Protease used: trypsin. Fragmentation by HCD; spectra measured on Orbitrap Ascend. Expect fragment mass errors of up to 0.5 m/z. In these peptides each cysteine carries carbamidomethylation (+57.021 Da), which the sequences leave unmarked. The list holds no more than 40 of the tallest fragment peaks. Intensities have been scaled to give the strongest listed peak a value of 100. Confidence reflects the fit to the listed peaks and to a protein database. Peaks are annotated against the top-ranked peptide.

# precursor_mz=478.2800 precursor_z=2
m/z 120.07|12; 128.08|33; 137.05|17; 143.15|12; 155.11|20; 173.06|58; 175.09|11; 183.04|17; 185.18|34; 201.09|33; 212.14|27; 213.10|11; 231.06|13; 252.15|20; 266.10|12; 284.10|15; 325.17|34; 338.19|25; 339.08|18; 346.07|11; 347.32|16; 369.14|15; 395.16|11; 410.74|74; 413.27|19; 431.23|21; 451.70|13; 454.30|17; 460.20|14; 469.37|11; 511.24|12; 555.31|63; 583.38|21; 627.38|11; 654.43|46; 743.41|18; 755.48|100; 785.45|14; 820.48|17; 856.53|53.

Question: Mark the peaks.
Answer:
137.05	y1-H2O
155.11	y1
173.06	a2
183.04	b2-H2O
201.09	b2
212.14	y2
284.10	b3-H2O
325.17	y3
454.30	y4
469.37	precursor-H2O++
555.31	y5
654.43	y6
755.48	y7
856.53	y8

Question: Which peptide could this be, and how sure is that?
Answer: VTTVTEIGK[+8.0142] - 0.99